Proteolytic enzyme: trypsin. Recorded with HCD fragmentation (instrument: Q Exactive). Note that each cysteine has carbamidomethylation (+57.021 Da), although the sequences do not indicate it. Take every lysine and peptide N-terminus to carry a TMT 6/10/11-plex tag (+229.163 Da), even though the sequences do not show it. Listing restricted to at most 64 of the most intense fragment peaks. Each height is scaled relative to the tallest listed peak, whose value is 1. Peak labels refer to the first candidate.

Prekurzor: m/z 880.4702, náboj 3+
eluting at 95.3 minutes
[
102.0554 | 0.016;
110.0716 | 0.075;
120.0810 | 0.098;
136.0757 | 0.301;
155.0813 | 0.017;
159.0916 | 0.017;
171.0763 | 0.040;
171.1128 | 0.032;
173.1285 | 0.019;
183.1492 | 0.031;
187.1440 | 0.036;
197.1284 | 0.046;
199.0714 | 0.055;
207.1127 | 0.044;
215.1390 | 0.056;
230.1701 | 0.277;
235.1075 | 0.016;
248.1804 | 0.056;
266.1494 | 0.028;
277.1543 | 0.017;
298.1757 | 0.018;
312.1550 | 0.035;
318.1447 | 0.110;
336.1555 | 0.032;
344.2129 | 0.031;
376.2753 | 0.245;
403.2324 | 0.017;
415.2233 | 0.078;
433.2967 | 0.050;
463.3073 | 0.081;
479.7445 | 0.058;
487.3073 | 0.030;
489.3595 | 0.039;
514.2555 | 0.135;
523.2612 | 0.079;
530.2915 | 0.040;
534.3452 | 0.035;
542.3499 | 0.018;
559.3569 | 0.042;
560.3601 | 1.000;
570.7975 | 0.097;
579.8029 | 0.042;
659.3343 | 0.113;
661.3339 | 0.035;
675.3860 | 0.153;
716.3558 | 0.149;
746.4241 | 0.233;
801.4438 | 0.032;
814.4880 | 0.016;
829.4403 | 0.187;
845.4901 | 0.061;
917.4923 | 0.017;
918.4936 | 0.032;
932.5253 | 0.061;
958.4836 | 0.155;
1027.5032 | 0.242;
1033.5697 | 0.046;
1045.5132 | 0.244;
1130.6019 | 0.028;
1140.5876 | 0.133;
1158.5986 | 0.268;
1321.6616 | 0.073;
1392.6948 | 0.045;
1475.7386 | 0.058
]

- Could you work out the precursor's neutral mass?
  From (m/z − 1.00728) × 3 we get 2638.389 Da.

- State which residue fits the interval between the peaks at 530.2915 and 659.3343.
  That is a gap of 129.0428, so it matches glutamate (E) (residue mass 129.0426).

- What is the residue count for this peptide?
  It contains 20 residues.

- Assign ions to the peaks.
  {"immonium E": 102.0554, "immonium Y": 136.0757, "immonium W": 159.0916, "int. GL": 171.1128, "int. TL-CO": 187.1440, "int. TL-H2O": 197.1284, "int. YA-CO": 207.1127, "int. TL": 215.1390, "intact tag": 230.1701, "int. YA": 235.1075, "int. LY": 277.1543, "int. YAT-H2O": 318.1447, "int. YAT": 336.1555, "b1": 344.2129, "y1": 376.2753, "y2": 463.3073, "b2": 530.2915, "y3-H2O": 542.3499, "y3": 560.3601, "b3": 659.3343, "y4": 675.3860, "b4": 716.3558, "y5": 746.4241, "a5": 801.4438, "b5": 829.4403, "y6": 845.4901, "y7": 932.5253, "b6": 958.4836, "b7-H2O": 1027.5032, "y8": 1033.5697, "b7": 1045.5132, "a8": 1130.6019, "b8-H2O": 1140.5876, "b8": 1158.5986, "b9": 1321.6616, "b10": 1392.6948, "b11-H2O": 1475.7386}

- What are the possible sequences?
  NWEGLESLYATLTSVADPSK (99%)